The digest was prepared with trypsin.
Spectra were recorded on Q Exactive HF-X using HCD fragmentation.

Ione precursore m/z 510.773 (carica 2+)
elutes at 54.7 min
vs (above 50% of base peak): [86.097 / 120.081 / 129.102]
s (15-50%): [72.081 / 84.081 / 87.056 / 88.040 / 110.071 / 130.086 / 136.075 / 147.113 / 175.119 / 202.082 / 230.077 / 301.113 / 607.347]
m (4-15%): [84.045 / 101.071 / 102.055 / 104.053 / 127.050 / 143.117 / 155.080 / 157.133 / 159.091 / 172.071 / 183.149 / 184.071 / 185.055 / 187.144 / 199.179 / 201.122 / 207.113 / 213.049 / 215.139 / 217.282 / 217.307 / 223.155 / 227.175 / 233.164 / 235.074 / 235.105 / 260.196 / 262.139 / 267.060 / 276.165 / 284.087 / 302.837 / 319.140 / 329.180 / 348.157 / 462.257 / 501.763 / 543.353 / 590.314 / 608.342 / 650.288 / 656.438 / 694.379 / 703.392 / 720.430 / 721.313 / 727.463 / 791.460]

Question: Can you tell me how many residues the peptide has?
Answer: It contains 9 residues.

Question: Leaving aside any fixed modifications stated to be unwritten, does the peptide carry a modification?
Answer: The answer is yes: oxidation on M6.

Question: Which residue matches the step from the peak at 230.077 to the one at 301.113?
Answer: The gap comes to 71.036. The residue that fits is alanine (A), residue mass 71.037.

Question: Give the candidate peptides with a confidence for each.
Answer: NDALSM[+15.9949]IIK [confident, 99%]

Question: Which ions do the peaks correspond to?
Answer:
imm. K-NH3	84.081
imm. L/I	86.097
a1	87.056
imm. D	88.040
imm. M	104.053
y1-H2O	129.102
y1-NH3	130.086
y1	147.113
a2	202.082
b2-NH3	213.049
b2	230.077
y2	260.196
b3-NH3	284.087
b3	301.113
internal LSM[+15.9949]	348.157
prec-H2O^2+	501.763
y5-CH4SO	543.353
y5-NH3	590.314
y5	607.347
y6	720.430

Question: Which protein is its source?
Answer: Ubiquitin carboxyl-terminal hydrolase 9X (Usp9x, P70398), residues 304 to 312.

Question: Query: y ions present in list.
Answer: y1, y2, y5 and y6.

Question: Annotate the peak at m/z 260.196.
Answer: Peak m/z 260.196 -> y2: the last 2 residues (IK), charge 1+.

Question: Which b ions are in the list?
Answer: b2 and b3.